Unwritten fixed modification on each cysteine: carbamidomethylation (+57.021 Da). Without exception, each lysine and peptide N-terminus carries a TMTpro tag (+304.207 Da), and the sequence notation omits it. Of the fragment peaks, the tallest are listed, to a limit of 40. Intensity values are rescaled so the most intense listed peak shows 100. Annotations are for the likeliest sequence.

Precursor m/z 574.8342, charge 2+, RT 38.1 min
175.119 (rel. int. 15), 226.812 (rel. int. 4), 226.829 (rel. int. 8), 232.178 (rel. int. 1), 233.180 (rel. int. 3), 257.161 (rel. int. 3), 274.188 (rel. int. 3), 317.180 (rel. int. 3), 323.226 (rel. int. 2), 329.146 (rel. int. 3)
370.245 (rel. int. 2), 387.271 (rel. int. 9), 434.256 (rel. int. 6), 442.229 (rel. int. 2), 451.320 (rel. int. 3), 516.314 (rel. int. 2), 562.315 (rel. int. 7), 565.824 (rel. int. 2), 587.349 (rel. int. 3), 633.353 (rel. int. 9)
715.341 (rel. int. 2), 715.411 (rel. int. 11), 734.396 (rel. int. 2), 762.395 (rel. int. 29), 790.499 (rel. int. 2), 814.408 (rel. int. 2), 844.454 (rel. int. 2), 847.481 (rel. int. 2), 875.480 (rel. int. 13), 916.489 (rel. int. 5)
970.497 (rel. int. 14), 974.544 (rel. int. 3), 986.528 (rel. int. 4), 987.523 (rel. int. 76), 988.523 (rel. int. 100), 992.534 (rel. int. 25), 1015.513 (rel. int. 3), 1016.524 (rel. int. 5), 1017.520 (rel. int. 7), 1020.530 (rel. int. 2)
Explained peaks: 175.12 [y1], 257.16 [y2-NH3], 274.19 [y2], 329.15 [QAE internal], 370.25 [y3-NH3], 387.27 [y3], 434.26 [b1], 442.23 [QAEI internal], 516.31 [y4], 562.32 [b2], 565.82 [p-H2O++], 587.35 [y5], 633.35 [b3], 715.41 [y6], 734.40 [a4], 762.40 [b4], 847.48 [a5], 875.48 [b5], 974.54 [b6]
Peptide call: EQAEIVR
Certainty: 0.99
PTMs: only the fixed ones
Theoretical neutral mass: 1147.6522 Da
Explained intensity: 31%
Bond coverage: 6 of 6
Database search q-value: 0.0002
Order not fixed by the main ion series: none

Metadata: The proteins underwent trypsin digestion. The peptides were measured on Orbitrap Fusion Lumos.